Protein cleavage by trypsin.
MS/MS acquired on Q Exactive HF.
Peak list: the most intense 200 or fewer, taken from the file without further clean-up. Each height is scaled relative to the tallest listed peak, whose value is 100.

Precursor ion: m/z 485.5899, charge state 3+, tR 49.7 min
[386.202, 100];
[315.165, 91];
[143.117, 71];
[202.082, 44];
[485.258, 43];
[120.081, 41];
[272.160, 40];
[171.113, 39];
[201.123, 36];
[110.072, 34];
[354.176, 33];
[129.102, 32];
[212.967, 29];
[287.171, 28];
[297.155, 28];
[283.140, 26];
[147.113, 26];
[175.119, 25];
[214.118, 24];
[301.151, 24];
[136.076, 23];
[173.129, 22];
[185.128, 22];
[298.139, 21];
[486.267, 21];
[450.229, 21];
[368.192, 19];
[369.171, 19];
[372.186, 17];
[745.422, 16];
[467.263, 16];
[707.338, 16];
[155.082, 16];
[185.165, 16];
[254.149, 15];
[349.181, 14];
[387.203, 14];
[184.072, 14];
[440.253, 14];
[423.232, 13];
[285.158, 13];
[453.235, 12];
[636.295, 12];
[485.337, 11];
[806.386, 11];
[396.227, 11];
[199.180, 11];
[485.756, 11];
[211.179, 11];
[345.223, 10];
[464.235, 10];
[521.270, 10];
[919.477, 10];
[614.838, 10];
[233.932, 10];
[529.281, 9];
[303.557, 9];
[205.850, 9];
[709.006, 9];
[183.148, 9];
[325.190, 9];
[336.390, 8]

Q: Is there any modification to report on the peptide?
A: None to report.

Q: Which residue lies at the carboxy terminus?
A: Arginine, i.e. R.

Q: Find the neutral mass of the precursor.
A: It comes to 1453.748 Da, via (m/z − 1.00728) × 3.

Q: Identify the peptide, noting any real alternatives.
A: GIEVHIVADATSSR [confident, 99%]

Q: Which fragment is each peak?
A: y1 at 175.119 | y3 at 349.181 | y4 at 450.229 | y5 at 521.270 | y6 at 636.295 | y7 at 707.338 | y7++ at 354.176 | y8 at 806.386 | y9 at 919.477 | b2 at 171.113 | b6++ at 325.190 | a2 at 143.117 | a3 at 272.160 | Imm-H at 110.072

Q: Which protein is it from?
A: Isochorismatase domain-containing protein 1 (ISOC1, A6QLY4), residues 227 to 240.

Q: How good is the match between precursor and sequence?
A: The error is -3.2 ppm, given a calculated m/z of 485.5914.

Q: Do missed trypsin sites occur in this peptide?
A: Missed sites: 0.

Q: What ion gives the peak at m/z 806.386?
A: The signal at m/z 806.386 corresponds to y8, namely the last 8 residues (VADATSSR), charge 1+.